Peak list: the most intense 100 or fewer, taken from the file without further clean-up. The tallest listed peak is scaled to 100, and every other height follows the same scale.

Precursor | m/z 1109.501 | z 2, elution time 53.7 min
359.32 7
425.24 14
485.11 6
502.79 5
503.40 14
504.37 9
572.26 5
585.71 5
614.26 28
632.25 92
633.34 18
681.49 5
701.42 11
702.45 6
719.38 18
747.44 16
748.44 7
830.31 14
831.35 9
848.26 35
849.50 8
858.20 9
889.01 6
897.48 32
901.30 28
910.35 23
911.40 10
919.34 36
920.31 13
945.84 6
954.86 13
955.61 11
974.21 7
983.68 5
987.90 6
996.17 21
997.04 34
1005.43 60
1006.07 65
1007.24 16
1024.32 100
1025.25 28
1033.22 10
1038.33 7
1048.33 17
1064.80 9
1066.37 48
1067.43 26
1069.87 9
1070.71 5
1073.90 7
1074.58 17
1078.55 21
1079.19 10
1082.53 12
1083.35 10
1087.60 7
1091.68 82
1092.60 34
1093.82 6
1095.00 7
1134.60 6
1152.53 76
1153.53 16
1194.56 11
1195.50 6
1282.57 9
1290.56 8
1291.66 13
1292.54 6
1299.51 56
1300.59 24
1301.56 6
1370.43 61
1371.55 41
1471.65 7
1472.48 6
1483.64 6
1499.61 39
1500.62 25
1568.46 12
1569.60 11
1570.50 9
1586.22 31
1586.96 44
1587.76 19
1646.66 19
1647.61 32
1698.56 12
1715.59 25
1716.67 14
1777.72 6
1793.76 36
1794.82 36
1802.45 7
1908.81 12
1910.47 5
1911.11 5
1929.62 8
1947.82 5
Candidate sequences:
  AHTDFFEAFKNYDESGSPR, probability 99%
Modified residues: none | Theoretical neutral mass: 2216.9763 Da | Bond coverage: 15 of 18 | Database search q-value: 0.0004 | Species: Homo sapiens | Measured neutral mass: 2216.987 Da | Order not shown by the fragments: S15-G16, S17-R19
Annotated peaks: 359.32: y3+, 632.25: y6+, 747.44: y7+, 910.35: y8+, 1024.32: y9+, 1152.53: y10+, 1299.51: y11+, 1370.43: y12+, 1499.61: y13+, 1646.66: y14+, 1793.76: y15+, 897.48: y15++, 1908.81: y16+, 954.86: y16++, 1005.43: y17++, 1073.90: y18++, 425.24: b4+, 572.26: b5+, 719.38: b6+, 848.26: b7+, 919.34: b8+, 1066.37: b9+, 1194.56: b10+, 1471.65: b12+, 1715.59: b14+, 485.11: y5-H2O+, 614.26: y6-H2O+, 1134.60: y10-H2O+, 1282.57: y11-NH3+, 945.84: y16-H2O++, 830.31: b7-H2O+, 901.30: b8-H2O+, 1048.33: b9-H2O+, 1290.56: b11-H2O+, 1698.56: b14-NH3+, 1929.62: b17-NH3+, 1038.33: a9+, 633.34: y6+ M+1, 748.44: y7+ M+1, 831.35: b7-H2O+ M+1, 911.40: y8+ M+1, 920.31: b8+ M+1, 1025.25: y9+ M+1, 1067.43: b9+ M+1, 1153.53: y10+ M+1, 1195.50: b10+ M+1, 1300.59: y11+ M+1, 1371.55: y12+ M+1, 1472.48: b12+ M+1, 1500.62: y13+ M+1, 1716.67: b14+ M+1, 1794.82: y15+ M+1

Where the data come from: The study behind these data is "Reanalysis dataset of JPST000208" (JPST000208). Source organism: Homo sapiens. Sample conditions: material: cultured cells; health: colorectal cancer; mixed cell lines: SW480 (non-metastatic) and SW620 (metastatic). Protease: trypsin. MS used: LTQ Orbitrap Velos. MS2 resolution: low (0.5 m/z tolerance).